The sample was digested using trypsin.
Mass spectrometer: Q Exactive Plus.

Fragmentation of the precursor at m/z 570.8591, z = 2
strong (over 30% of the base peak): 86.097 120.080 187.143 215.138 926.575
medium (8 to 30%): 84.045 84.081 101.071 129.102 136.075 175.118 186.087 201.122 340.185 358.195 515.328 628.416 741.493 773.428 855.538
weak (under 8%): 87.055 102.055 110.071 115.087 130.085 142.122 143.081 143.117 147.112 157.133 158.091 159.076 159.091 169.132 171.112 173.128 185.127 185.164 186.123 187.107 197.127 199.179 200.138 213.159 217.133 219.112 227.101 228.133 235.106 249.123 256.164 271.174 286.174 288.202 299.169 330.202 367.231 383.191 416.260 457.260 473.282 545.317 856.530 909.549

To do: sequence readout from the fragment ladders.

Precursor: m/z 570.8591; charge: 2+; neutral mass: 1139.704 Da.

Here is the y series, read from the C-terminus and starting from water plus a proton (19.018):
y1 175.118: +156.100 = R
y2 288.202: +113.084 = L/I
y3 416.260: +128.058 = Q
y4 515.328: +99.068 = V
y5 628.416: +113.088 = L/I
y6 741.493: +113.077 = L/I
y7 855.538: +114.045 = N
y8 926.575: +71.037 = A
What is left from the last y ion to MH+: 214.14 = a gap that fits L/I + T (order open)

Reading the b ions from the N-terminus, with a proton (1.007) as the start:
b2 215.138: +214.131 = a gap that fits L/I + T (order open)
b3 286.174: +71.036 = A

The steps fix [214.131]ANLLVQLR, where a mass stands for residues that they leave open. Any L could be I.

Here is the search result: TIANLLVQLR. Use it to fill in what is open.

The gap of 214.131 is TI, calculated 214.132.
Whole peptide: calculated 1139.703 Da, measured 1139.704.

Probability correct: 99%
Peak annotations:
84.045 Imm-Q-NH3
86.097 Imm-L/I
87.055 Imm-N
101.071 Imm-Q
157.133 int. IA-CO
158.091 y1-NH3
175.118 y1
185.127 int. IA
185.164 int. LV-CO
186.087 int. AN
187.143 a2
197.127 b2-H2O
200.138 int. NL-CO
213.159 int. LV
215.138 b2
228.133 int. NL
271.174 y2-NH3
286.174 b3
288.202 y2
299.169 int. IAN
383.191 b4-NH3
416.260 y3
515.328 y4
628.416 y5
741.493 y6
855.538 y7
909.549 y8-NH3
926.575 y8